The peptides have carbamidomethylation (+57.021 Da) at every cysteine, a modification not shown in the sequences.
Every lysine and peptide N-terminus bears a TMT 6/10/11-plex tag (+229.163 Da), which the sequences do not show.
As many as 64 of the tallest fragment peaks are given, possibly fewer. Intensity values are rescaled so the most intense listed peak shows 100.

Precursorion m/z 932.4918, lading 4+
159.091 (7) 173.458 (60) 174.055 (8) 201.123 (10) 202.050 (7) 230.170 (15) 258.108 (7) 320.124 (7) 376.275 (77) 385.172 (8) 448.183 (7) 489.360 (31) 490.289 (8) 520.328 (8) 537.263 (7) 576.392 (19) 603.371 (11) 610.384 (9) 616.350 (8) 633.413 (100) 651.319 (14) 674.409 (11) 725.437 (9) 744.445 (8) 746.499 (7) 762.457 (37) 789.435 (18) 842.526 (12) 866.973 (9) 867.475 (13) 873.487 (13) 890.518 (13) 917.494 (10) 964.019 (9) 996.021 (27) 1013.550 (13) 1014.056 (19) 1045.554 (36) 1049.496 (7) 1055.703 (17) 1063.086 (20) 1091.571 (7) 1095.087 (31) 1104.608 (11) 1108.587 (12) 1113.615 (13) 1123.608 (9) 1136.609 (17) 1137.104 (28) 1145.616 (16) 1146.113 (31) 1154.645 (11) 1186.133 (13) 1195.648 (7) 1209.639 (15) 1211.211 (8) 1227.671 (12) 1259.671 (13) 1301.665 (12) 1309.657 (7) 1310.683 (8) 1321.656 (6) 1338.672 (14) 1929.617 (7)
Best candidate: M[+15.9949]LLADQGQSWKEEVVTVETW[+31.9898]QEGSLK (highly likely, 90%)
Elemental formula: C156[13C]12H267N36[15N]3O53S | Monoisotopic mass: 3725.9431 Da | Error: -1.3 ppm | From protein: Glutathione S-transferase P (GSTP1, P09211) | Location: 20-45 | Protein's organism: Homo sapiens | Stretches of unproven order: M1-L2, G7-K11
Annotated peaks: {"y1": 376.28, "y2": 489.36, "y3": 576.39, "y4": 633.41, "y5": 762.46, "y6": 890.52, "y7": 1108.59, "y8": 1209.64, "y9": 1338.67, "b2": 490.29, "b3": 603.37, "b4": 674.41, "b5": 789.44, "b6": 917.49, "b11(2+)": 866.97, "b13(2+)": 996.02, "b14(2+)": 1045.55, "b15(2+)": 1095.09, "b16(2+)": 1145.62, "b18(2+)": 1259.67, "y5-H2O": 744.45, "y6-NH3": 873.49, "y7-NH3": 1091.57, "y9-NH3": 1321.66, "b5-CH4SO": 725.44, "b16-H2O(2+)": 1136.61, "b16-NH3(2+)": 1137.10, "b17-H2O(2+)": 1186.13, "b19-NH3(2+)": 1301.67, "internal-VT": 201.12, "internal-QE": 258.11, "internal-TW[+31.9898]": 320.12, "internal-TW[+31.9898]Q": 448.18, "internal-KEE": 616.35, "imm(W)": 159.09, "whole tag": 230.17, "b11(2+) iso1": 867.48, "b16(2+) iso1": 1146.11}

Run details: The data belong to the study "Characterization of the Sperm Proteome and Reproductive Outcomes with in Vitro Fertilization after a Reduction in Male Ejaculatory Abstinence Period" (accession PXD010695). Species of origin: Homo sapiens. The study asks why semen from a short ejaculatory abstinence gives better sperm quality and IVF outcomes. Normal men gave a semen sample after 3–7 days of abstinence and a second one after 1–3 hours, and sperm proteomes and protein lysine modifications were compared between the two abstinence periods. The digesting enzyme was trypsin. MS2 spectra: HCD, acquired on Orbitrap Fusion.